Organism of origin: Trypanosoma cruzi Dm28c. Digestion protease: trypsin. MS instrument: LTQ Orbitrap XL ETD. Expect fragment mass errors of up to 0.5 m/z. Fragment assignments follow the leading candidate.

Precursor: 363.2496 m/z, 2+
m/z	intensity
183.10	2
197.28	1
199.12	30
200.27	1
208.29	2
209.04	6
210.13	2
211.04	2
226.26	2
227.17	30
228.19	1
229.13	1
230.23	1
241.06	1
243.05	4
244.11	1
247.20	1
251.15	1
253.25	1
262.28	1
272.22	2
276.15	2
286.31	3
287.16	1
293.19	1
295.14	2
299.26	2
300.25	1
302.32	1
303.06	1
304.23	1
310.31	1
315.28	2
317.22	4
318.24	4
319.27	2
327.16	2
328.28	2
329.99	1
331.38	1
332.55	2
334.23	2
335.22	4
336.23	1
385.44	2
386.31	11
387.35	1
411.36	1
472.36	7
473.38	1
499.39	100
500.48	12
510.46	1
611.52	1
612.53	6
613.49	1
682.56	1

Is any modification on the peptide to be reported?
Negative.

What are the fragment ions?
* 386.31 = y4
* 499.39 = y5 +L
* 612.53 = y6 +L
* 227.17 = b2 +LL
* 199.12 = a2
* 387.35 = y4 isotope
* 500.48 = y5 isotope
* 613.49 = y6 isotope

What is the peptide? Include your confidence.
- LLLAPAK (prob. 0.95)

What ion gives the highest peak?
m/z 499.39 is y5: the last 5 residues (LAPAK), charge 1+.

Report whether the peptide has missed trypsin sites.
No.